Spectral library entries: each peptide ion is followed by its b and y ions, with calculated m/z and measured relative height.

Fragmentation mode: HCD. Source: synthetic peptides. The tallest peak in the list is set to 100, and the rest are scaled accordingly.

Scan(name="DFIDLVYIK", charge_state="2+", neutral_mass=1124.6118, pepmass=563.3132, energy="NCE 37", peak_list=[(1010.592, 2, "y8+"), (863.524, 59, "y7+"), (750.440, 88, "y6+"), (635.413, 39, "y5+"), (522.329, 32, "y4+"), (423.260, 100, "y3+"), (263.103, 77, "b2+"), (260.197, 51, "y2+"), (147.113, 54, "y1+")])

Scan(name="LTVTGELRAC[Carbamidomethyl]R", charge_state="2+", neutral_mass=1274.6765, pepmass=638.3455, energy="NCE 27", peak_list=[(1101.572, 86, "b10+"), (962.484, 34, "y8+"), (870.504, 23, "b8+"), (861.436, 25, "y7+"), (675.372, 51, "y5+"), (601.319, 25, "b6+"), (581.803, 65, "y10++"), (562.288, 15, "y4+"), (531.280, 64, "y9++"), (481.745, 34, "y8++"), (431.222, 15, "y7++"), (415.255, 17, "b4+"), (406.187, 35, "y3+"), (338.190, 99, "y5++"), (215.139, 63, "b2+"), (175.119, 100, "y1+")])

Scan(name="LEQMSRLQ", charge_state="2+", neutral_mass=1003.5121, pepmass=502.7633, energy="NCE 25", peak_list=[(891.435, 16, "y7+"), (858.450, 10, "b7+"), (762.393, 100, "y6+"), (745.366, 20, "b6+"), (634.334, 53, "y5+"), (589.265, 1, "b5+"), (503.294, 50, "y4+"), (446.221, 6, "y7++"), (429.729, 1, "b7++"), (416.262, 8, "y3+"), (381.700, 27, "y6++"), (373.187, 16, "b6++"), (371.193, 23, "b3+"), (317.671, 1, "y5++"), (260.160, 9, "y2+"), (243.134, 48, "b2+"), (147.076, 17, "y1+")])

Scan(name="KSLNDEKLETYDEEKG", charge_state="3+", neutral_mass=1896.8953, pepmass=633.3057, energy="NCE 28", peak_list=[(1211.579, 2, "y10+"), (1158.600, 3, "b10+"), (1083.484, 23, "y9+"), (1057.552, 5, "b9+"), (970.400, 44, "y8+"), (928.510, 7, "b8+"), (885.407, 100, "y15++"), (847.891, 53, "b14++"), (841.891, 29, "y14++"), (841.357, 63, "y7+"), (815.426, 33, "b7+"), (785.349, 20, "y13++"), (783.370, 40, "b13++"), (740.310, 36, "y6+"), (728.328, 8, "y12++"), (718.849, 49, "b12++"), (687.331, 38, "b6+"), (670.814, 45, "y11++"), (661.335, 12, "b11++"), (606.293, 11, "y10++"), (579.804, 17, "b10++"), (577.246, 28, "y5+"), (558.288, 57, "b5+"), (542.246, 8, "y9++"), (529.280, 40, "b9++"), (464.759, 40, "b8++"), (462.219, 27, "y4+"), (443.261, 5, "b4+"), (421.182, 2, "y7++"), (408.217, 6, "b7++"), (370.659, 3, "y6++"), (333.177, 41, "y3+"), (329.218, 9, "b3+"), (216.134, 11, "b2+"), (204.134, 66, "y2+")])

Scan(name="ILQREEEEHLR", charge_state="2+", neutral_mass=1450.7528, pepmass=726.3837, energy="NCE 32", peak_list=[(1277.648, 29, "b10+"), (1164.564, 35, "b9+"), (1027.505, 88, "b8+"), (941.432, 30, "y7+"), (898.463, 63, "b7+"), (812.390, 29, "y6+"), (769.420, 41, "b6+"), (683.347, 44, "y5+"), (640.378, 31, "b5+"), (582.786, 70, "b9++"), (554.305, 28, "y4+"), (425.262, 71, "y3+"), (175.119, 100, "y1+")])

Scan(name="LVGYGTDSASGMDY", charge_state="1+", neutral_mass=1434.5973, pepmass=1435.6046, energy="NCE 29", peak_list=[(1254.531, 39, "b13+"), (1223.452, 100, "y12+"), (1166.431, 31, "y11+"), (1139.504, 20, "b12+"), (1008.463, 31, "b11+"), (1003.367, 53, "y10+"), (951.442, 34, "b10+"), (864.410, 61, "b9+"), (845.298, 17, "y8+"), (793.373, 42, "b8+"), (730.271, 25, "y7+"), (706.341, 61, "b7+"), (643.239, 33, "y6+"), (572.202, 56, "y5+"), (433.245, 30, "b4+"), (428.149, 16, "y3+"), (297.108, 39, "y2+"), (270.181, 40, "b3+"), (213.160, 17, "b2+")])

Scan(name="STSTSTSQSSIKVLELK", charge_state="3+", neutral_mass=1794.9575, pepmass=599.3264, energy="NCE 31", peak_list=[(1231.726, 10, "y11+"), (1144.694, 8, "y10+"), (1016.635, 25, "y9+"), (929.603, 13, "y8+"), (842.571, 5, "y7+"), (804.446, 100, "y15++"), (760.930, 36, "y14++"), (729.487, 14, "y6+"), (710.406, 77, "y13++"), (666.890, 40, "y12++"), (616.366, 32, "y11++"), (601.392, 9, "y5+"), (572.850, 3, "y10++"), (508.821, 5, "y9++"), (502.324, 10, "y4+"), (465.305, 1, "y8++"), (389.239, 9, "y3+"), (260.197, 40, "y2+"), (189.087, 63, "b2+"), (147.113, 23, "y1+")])

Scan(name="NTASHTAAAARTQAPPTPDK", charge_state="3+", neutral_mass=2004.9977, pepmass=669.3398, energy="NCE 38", peak_list=[(1394.739, 2, "y14+"), (1352.667, 2, "b14+"), (1323.702, 2, "y13+"), (1252.664, 2, "y12+"), (895.961, 6, "y18++"), (860.442, 9, "y17++"), (824.414, 5, "b17++"), (816.926, 7, "y16++"), (754.348, 5, "b8+"), (748.397, 16, "y15++"), (725.383, 10, "y7+"), (725.363, 10, "b15++"), (697.873, 13, "y14++"), (683.311, 2, "b7+"), (676.837, 34, "b14++"), (662.354, 5, "y13++"), (654.346, 36, "y6+"), (641.318, 10, "b13++"), (612.274, 7, "b6+"), (557.293, 6, "y5+"), (526.765, 2, "b11++"), (511.226, 6, "b5+"), (460.240, 2, "y4+"), (374.167, 7, "b4+"), (359.193, 100, "y3+"), (287.135, 9, "b3+"), (262.140, 37, "y2+"), (216.098, 49, "b2+"), (147.113, 45, "y1+")])

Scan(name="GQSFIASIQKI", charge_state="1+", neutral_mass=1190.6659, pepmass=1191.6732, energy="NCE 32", peak_list=[(1006.593, 14, "y9+"), (932.484, 12, "b9+"), (919.561, 15, "y8+"), (804.425, 22, "b8+"), (772.493, 31, "y7+"), (691.341, 52, "b7+"), (659.409, 96, "y6+"), (604.309, 30, "b6+"), (588.372, 100, "y5+"), (533.272, 54, "b5+"), (501.340, 36, "y4+"), (420.188, 61, "b4+"), (388.255, 52, "y3+"), (273.119, 43, "b3+"), (260.197, 67, "y2+"), (186.087, 24, "b2+")])

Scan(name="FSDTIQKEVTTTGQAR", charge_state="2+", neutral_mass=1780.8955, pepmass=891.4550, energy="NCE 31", peak_list=[(1331.728, 14, "y12+"), (1218.644, 71, "y11+"), (1090.585, 80, "y10+"), (1048.531, 13, "b9+"), (962.490, 100, "y9+"), (949.463, 21, "b8+"), (833.448, 51, "y8+"), (820.420, 3, "b7+"), (817.921, 5, "y15++"), (774.405, 14, "y14++"), (734.379, 49, "y7+"), (716.891, 21, "y13++"), (692.325, 8, "b6+"), (666.367, 4, "y12++"), (633.331, 19, "y6+"), (609.826, 10, "y11++"), (564.266, 13, "b5+"), (545.796, 5, "y10++"), (532.284, 10, "y5+"), (451.182, 33, "b4+"), (431.236, 8, "y4+"), (350.135, 10, "b3+"), (235.108, 3, "b2+"), (175.119, 11, "y1+")])

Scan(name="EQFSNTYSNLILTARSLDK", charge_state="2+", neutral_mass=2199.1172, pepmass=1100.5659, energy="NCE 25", peak_list=[(1795.955, 14, "y16+"), (1594.880, 17, "y14+"), (1493.832, 46, "y13+"), (1330.769, 65, "y12+"), (1297.606, 19, "b11+"), (1184.522, 14, "b10+"), (1129.694, 23, "y10+"), (1036.045, 27, "y18++"), (1027.513, 46, "b18++"), (1016.610, 48, "y9+"), (972.015, 80, "y17++"), (903.526, 100, "y8+"), (898.481, 45, "y16++"), (790.442, 68, "y7+"), (707.299, 17, "b6+"), (689.394, 25, "y6+"), (618.357, 25, "y5+"), (462.256, 13, "y4+"), (405.177, 11, "b3+"), (262.140, 19, "y2+"), (258.108, 35, "b2+"), (147.113, 16, "y1+")])

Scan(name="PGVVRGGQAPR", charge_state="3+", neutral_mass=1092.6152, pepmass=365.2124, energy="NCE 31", peak_list=[(840.480, 2, "y8+"), (822.458, 2, "b9+"), (585.310, 5, "y6+"), (498.789, 100, "y10++"), (470.278, 12, "y9++"), (420.744, 7, "y8++"), (371.209, 2, "y7++"), (343.209, 2, "y3+"), (272.172, 2, "y2+"), (254.150, 1, "b3+"), (175.119, 5, "y1+"), (155.081, 4, "b2+")])